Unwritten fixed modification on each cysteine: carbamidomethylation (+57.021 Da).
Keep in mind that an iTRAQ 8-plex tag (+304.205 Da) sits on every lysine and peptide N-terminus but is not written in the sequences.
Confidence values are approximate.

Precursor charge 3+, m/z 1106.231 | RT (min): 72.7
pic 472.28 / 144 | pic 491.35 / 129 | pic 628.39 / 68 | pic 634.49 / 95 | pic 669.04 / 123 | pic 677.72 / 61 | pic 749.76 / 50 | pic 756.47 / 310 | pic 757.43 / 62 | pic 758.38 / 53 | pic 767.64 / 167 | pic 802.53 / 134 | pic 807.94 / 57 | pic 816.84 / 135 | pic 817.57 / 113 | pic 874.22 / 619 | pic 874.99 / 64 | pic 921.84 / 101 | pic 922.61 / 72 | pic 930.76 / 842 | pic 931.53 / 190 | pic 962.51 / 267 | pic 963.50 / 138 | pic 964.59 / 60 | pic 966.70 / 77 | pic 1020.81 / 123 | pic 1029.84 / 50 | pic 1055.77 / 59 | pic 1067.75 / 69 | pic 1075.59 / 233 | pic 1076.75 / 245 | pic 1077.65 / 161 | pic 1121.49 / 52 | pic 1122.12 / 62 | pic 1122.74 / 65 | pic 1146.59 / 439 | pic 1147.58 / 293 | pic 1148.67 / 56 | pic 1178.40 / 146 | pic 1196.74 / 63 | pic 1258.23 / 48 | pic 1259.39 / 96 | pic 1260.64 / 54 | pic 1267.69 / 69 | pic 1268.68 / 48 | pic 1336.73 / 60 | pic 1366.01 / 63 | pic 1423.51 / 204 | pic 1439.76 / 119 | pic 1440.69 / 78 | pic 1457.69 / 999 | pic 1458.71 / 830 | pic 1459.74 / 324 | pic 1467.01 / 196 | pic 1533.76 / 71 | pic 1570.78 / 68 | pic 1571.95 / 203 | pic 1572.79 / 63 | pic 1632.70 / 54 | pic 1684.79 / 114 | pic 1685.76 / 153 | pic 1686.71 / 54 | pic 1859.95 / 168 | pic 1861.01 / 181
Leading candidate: no peptide assigned
Observed mass: 3315.671 Da

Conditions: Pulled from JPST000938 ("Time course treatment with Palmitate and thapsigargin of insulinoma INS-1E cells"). The sample analysed here came from Rattus rattus. Conditions of this sample: material: INS-1E insulinoma cells; strain: INS-1E. Proteolysis was carried out with trypsin. Note that the data were acquired on LTQ Orbitrap Velos with CID fragmentation. Fragment m/z values are accurate only to about 0.5.